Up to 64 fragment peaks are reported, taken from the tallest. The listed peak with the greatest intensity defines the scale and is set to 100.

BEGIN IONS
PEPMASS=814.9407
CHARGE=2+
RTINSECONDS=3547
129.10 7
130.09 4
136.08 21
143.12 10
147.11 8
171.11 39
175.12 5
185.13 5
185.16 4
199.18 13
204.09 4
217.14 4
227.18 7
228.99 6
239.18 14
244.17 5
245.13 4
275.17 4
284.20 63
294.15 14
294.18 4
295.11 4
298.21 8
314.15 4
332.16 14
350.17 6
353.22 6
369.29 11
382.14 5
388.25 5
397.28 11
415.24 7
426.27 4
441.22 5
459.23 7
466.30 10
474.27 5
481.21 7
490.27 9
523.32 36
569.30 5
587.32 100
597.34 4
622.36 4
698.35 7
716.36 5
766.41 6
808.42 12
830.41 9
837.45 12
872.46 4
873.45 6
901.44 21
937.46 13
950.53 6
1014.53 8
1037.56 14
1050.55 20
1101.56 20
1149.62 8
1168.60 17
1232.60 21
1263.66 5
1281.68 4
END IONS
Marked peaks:
587.32  y5
284.20  b3
171.11  b2
523.32  y5-CH4SO
901.44  y8
1232.60  y11
1101.56  y10
1168.60  y11-CH4SO
332.16  IMS internal
1037.56  y10-CH4SO
294.15  y2
199.18  LI-CO internal
837.45  y8-CH4SO
369.29  a4
397.28  b4
143.12  a2
830.41  y7
490.27  y4
1014.53  y9
298.21  ALI internal
147.11  y1
698.35  y6-H2O
129.10  y1-H2O
227.18  LI internal
766.41  y7-CH4SO
950.53  y9-CH4SO
185.13  AL internal
441.22  PPVM(+15.99) internal
716.36  y6
217.14  IM-CO internal
294.18  PPV internal
597.34  b6-H2O
1281.68  y12-CH4SO
426.27  y4-CH4SO
245.13  IM internal
314.15  IMS-H2O internal
130.09  y1-NH3
Suggested sequence: VALIMSLANEPPVM(+15.99)K
Reliability: confident, 99%
Bonds covered: 12 of 14
Another precursor seems to contribute: VSYMVIEGEYALGAK, charge 2, m/z 815.41; its peaks: y3 275.17, b3 350.17, y4 388.25, b4 481.21, y6 622.36, y8 808.42, y9 937.46, y10 1050.55, y11 1149.62

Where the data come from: The sample: organism: Metallosphaera javensis; material: whole cells; treatment: none (host monoculture). The protein sample was treated with trypsin for digestion. Spectra from Orbitrap Exploris 480, fragmentation method HCD.